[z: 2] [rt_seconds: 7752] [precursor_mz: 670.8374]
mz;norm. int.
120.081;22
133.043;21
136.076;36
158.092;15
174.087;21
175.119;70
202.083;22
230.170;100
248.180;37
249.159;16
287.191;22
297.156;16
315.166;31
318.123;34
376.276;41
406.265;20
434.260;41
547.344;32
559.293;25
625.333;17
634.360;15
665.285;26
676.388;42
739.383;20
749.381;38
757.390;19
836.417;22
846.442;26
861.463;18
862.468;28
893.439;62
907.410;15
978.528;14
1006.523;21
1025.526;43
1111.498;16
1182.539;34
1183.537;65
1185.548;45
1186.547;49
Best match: (tmt)-GFLEC(cam)GIC(cam)R - 99%
Chemical formula: C54[13C]4H94N15[15N]O16S2
Theoretical neutral mass: 1339.6580 Da
Matched intensity: 46%
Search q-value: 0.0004
Order not shown by the fragments: none
Marked peaks: imm. F = 120.08, imm. C(cam) = 133.04, y1-NH3 = 158.09, y1 = 175.12, tag ion = 230.17, b1 = 287.19, y2-NH3 = 318.12, a2 = 406.27, b2 = 434.26, b3 = 547.34, y5 = 665.29, b4 = 676.39, b5 = 836.42, b6 = 893.44, y7 = 907.41, a7 = 978.53, b7 = 1006.52

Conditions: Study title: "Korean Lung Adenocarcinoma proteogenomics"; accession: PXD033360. Sample source (organism): Homo sapiens. Protease used: trypsin. Instrument: Q Exactive (fragmentation by HCD).